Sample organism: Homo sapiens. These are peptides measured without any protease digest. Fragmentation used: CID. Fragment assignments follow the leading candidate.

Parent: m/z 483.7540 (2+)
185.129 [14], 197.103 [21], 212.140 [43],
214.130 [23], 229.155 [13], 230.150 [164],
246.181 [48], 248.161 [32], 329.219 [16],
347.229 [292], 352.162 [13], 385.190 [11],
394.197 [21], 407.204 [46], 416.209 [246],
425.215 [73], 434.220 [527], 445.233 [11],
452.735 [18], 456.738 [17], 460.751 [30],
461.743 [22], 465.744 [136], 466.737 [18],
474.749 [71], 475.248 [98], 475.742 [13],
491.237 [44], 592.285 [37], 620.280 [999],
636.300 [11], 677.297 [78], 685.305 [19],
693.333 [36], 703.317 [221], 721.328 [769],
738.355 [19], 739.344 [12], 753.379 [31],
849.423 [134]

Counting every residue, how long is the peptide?
It contains 9 residues.

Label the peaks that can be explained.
{"246.181": "y2", "347.229": "y3", "753.379": "y7", "214.130": "b2", "434.220": "b4", "491.237": "b5", "620.280": "b6", "721.328": "b7", "849.423": "b8", "425.215": "b8²⁺", "229.155": "y2-NH3", "329.219": "y3-H2O", "197.103": "b2-NH3", "703.317": "b7-H2O", "352.162": "b7-H2O²⁺", "592.285": "a6", "693.333": "a7", "474.749": "prec-H2O²⁺", "212.140": "internal TK-H2O", "230.150": "internal TK"}

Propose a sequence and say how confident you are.
#1 GRYGGETKV	confident

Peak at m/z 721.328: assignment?
m/z 721.328 = b7; the first 7 residues (GRYGGET), charge 1+.

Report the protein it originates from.
Serine/arginine-rich splicing factor 7 (SRSF7, Q16629), residues 5 to 13.